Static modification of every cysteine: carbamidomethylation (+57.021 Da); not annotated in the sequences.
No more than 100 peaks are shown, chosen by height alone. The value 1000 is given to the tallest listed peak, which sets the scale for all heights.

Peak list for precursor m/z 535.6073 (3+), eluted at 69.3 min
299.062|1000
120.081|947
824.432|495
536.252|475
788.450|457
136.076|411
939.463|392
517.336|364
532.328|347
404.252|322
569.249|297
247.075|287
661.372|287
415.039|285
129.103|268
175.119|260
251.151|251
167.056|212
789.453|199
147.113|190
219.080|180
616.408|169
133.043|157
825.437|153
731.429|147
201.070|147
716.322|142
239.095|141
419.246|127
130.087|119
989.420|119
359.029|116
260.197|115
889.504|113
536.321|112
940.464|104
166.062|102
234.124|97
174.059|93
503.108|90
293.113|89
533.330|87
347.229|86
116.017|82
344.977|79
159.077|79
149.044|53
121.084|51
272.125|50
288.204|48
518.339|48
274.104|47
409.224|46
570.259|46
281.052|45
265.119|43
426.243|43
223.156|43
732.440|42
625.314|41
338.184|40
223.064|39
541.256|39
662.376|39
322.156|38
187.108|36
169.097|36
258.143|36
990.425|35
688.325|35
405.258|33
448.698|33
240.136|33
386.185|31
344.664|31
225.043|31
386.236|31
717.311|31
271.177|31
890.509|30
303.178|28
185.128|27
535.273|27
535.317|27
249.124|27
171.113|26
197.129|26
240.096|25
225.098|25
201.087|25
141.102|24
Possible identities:
#1 LHSACFTGDVLGSLK (almost certain, 99%)
PTMs: only the fixed ones
Formula: C70H113N19O22S
Monoisotopic mass: 1603.8028 Da
Intensity explained: 41%
Cleavages seen: 13 of 14
Species: Paracoccus denitrificans
Neutral mass: 1603.800 Da
Residues whose order the peaks leave open: L1-H2
Peak assignments: imm. F 120.081, y_8 788.450, y_5 517.336, y_4 404.252, b_5 569.249, y_1-H2O 129.103, b_2 251.151, y_8 M+1 789.453, y_1 147.113, y_6 616.408, imm. C(cam) 133.043, y_7 731.429, b_6 716.322, y_1-NH3 130.087, b_9 989.420, y_2 260.197, y_9 889.504, y_3 347.229, imm. F M+1 121.084, int GDV 272.125, y_5 M+1 518.339, int TGD 274.104, b_4 409.224, a_2 223.156, y_12-H2O^2 625.314, b_3 338.184, a_5 541.256, int LGS 258.143, b_9 M+1 990.425, a_6 688.325, y_4 M+1 405.258, int LGS-H2O 240.136, y_4-H2O 386.236, y_9 M+1 890.509
Likely co-fragmented peptide: MDYELMIR, charge 2, m/z 535.76; its peaks: y_1 175.119, b_2 247.075, y_2 288.204, y_3 419.246, y_4 532.328, y_5 661.372, y_6 824.432, y_7 939.463

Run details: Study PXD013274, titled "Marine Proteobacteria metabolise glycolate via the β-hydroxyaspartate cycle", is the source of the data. This one is from Paracoccus denitrificans PD1222. The sample: strain: PD1222; material: cells; time: mid-exponential phase; extract: SDS lysate, tryptic peptides (SP3). enzyme=trypsin. Analysis was carried out on Q Exactive.